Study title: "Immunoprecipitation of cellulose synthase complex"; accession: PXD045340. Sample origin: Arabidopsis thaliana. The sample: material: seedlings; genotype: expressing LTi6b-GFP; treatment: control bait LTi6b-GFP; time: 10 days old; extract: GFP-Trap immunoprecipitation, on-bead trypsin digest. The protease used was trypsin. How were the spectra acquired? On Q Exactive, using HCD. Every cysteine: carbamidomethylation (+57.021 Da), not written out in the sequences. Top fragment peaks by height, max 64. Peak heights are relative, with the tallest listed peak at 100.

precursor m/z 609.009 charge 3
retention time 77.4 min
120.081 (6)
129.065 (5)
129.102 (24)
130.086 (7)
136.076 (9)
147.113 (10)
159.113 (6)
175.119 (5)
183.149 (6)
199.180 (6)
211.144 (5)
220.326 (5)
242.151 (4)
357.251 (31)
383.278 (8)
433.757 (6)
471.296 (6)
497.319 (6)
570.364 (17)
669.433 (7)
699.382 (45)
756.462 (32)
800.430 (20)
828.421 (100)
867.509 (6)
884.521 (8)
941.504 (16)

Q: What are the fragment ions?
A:
- y1 +K, 147.113
- y3 +PI, 357.251
- y4 +N, 471.296
- y5 +V, 570.364
- y6 +V, 669.433
- y7 +S, 756.462
- y8 +Q, 884.521
- b3 +RII, 383.278
- b4 +N, 497.319
- b6 +SD, 699.382
- b7 +E, 828.421
- b8 +I, 941.504
- y1-H2O, 129.102
- y1-NH3, 130.086
- y8-NH3, 867.509
- y8-H2O²⁺, 433.757
- a7, 800.430
- int. PI-CO, 183.149
- int. PI, 211.144
- int. IQ, 242.151

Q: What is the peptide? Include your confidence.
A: RIINSDEIQSVVNPIK
Chance of being right: 99%

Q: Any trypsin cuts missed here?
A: Number missed: 1, directly after R1.

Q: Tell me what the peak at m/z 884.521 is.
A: The peak at m/z 884.521 comes from y8, that is, the last 8 residues (QSVVNPIK), charge 1+.